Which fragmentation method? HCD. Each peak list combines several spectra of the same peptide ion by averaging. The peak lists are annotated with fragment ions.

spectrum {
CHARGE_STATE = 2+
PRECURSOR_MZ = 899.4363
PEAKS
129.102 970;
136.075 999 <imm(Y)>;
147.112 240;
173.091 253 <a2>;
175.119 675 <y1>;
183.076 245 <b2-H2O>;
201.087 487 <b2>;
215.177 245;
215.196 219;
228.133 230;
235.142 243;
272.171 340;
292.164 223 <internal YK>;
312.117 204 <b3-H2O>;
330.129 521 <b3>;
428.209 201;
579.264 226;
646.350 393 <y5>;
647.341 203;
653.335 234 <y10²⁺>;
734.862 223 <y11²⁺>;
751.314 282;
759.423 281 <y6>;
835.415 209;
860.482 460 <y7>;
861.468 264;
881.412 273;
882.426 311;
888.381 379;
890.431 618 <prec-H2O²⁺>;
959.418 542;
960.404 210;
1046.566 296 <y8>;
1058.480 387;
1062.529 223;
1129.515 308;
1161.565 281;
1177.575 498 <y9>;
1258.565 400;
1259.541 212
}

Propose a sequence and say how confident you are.
EAEYKD(+15.99)WTIEQITR, probability 99%

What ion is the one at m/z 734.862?
mz=734.862; ion=y11²⁺; description=the last 11 residues (YKDWTIEQITR), charge 2+

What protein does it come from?
Tryptophanase (tnaA, P0A853), residues 242 to 255.

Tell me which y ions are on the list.
y1, y5, y6, y7, y8, y9, y10 and y11.

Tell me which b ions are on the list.
b2 and b3.